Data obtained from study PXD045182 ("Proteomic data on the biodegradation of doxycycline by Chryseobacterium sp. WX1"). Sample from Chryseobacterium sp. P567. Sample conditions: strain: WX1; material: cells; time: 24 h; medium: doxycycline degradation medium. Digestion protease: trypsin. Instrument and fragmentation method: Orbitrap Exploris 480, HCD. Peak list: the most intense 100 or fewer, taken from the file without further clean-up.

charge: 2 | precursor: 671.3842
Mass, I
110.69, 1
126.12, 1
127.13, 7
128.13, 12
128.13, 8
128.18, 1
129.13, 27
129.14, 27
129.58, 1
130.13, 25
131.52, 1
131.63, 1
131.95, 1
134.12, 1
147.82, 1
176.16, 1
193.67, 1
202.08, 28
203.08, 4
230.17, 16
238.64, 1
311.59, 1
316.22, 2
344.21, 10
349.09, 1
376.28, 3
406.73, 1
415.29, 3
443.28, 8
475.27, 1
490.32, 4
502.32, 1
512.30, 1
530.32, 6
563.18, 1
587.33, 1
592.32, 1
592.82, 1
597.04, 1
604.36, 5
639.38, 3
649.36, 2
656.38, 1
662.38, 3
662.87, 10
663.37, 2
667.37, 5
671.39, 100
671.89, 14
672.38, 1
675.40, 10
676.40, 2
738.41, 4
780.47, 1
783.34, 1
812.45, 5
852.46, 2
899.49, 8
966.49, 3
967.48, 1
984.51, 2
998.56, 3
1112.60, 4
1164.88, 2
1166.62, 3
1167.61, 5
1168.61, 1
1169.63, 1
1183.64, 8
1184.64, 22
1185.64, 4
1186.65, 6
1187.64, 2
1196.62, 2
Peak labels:
- 126.12: reporter
- 127.13: reporter
- 128.13: reporter
- 128.13: reporter
- 129.13: reporter
- 129.14: reporter
- 130.13: reporter
- 230.17: whole tag
- 316.22: a1
- 344.21: b1
- 376.28: y1
- 406.73: y5^2+
- 415.29: a2
- 443.28: b2
- 490.32: y2
- 502.32: a3
- 512.30: b3-18
- 530.32: b3
- 587.33: y3-17
- 604.36: y3
- 639.38: a4
- 649.36: b4-18
- 662.38: p-18^2+
- 662.87: p-17^2+
- 663.37: p-17^2+ isotope
- 667.37: b4
- 671.39: p^2+
- 671.89: p^2+ isotope
- 672.38: p^2+ 2nd isotope
- 675.40: y4
- 676.40: y4 isotope
- 738.41: b5
- 812.45: y5
- 852.46: b6
- 899.49: y6
- 966.49: b7
- 998.56: y7
Ranked matches:
1. (tmt)-NVSHANNK(tmt) (0.99)
PTMs: a TMT 6/10/11-plex tag on the N-terminus and a TMT 6/10/11-plex tag on K8 | Formula: C51[13C]8H98N16[15N]2O17 | Error: -2.1 ppm | Bonds covered: 7 of 7 | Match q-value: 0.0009 | Source protein: Large ribosomal subunit protein bL28 (rpmB, A0A1Z3W4J5)